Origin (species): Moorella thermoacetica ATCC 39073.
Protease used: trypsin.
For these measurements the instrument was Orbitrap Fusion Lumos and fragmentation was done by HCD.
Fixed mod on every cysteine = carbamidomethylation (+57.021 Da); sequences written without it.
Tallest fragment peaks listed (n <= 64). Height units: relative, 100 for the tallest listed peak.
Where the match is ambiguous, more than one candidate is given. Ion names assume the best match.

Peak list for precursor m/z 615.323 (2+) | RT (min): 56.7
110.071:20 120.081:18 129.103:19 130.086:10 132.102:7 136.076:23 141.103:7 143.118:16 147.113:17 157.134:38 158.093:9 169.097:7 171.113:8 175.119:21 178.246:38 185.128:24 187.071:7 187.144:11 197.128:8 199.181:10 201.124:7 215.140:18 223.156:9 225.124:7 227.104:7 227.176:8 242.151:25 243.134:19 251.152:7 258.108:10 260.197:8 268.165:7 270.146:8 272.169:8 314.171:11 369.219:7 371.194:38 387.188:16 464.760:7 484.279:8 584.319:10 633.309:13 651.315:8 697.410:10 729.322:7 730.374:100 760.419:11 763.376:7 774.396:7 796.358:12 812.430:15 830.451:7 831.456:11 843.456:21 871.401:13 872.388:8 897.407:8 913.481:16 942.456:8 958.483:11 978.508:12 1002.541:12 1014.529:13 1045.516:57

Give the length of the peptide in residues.
It has 11 residues.

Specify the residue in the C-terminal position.
Leucine or isoleucine [L/I].

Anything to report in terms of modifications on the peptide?
No, nothing to report.

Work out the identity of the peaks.
132.102 (y1 +L), 730.374 (y6), 843.456 (y7 +L), 958.483 (y8 +D), 1045.516 (y9 +S), 185.128 (b2 +AL), 387.188 (b4 +SD), 243.134 (y2-H2O), 157.134 (a2)

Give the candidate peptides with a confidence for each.
ALSDLPSREEL
How sure: 0.99

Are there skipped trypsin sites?
The peptide has 1, after R8.

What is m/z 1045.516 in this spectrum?
m/z 1045.516 corresponds to y9, i.e. the last 9 residues (SDLPSREEL), charge 1+.

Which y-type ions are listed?
y1, y6, y7, y8 and y9.